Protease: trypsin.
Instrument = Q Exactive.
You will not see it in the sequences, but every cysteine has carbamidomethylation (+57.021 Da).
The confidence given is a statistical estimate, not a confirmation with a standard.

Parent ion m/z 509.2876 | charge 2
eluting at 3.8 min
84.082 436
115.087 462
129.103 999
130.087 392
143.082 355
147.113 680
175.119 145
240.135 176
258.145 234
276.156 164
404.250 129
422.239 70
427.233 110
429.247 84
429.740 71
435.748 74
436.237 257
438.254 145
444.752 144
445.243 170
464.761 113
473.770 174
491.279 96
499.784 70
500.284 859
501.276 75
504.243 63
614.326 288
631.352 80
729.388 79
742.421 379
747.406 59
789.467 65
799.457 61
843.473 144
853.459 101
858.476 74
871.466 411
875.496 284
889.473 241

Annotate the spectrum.
147.11 = y(1) +K; 276.16 = y(2) +E; 404.25 = y(3) +K; 875.50 = y(7); 438.25 = y(7)++; 473.77 = y(8)++ +A; 143.08 = b(2) +AA; 614.33 = b(6); 742.42 = b(7) +K; 871.47 = b(8) +E; 436.24 = b(8)++; 129.10 = y(1)-H2O; 130.09 = y(1)-NH3; 258.15 = y(2)-H2O; 858.48 = y(7)-NH3; 429.25 = y(7)-H2O++; 429.74 = y(7)-NH3++; 464.76 = y(8)-H2O++; 853.46 = b(8)-H2O; 427.23 = b(8)-H2O++; 115.09 = a(2); 843.47 = a(8); 500.28 = precursor-H2O++; 84.08 = imm. K-NH3

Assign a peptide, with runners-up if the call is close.
AASLRDKEK, probability 99%

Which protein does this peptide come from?
ATP-dependent protease, Hsp 100, part of multi-chaperone system with DnaK, DnaJ, and GrpE (clpB, Q0RB85), residues 444 to 452.

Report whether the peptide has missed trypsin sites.
2 in total, after R5 and K7.

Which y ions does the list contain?
y1, y2, y3, y7 and y8.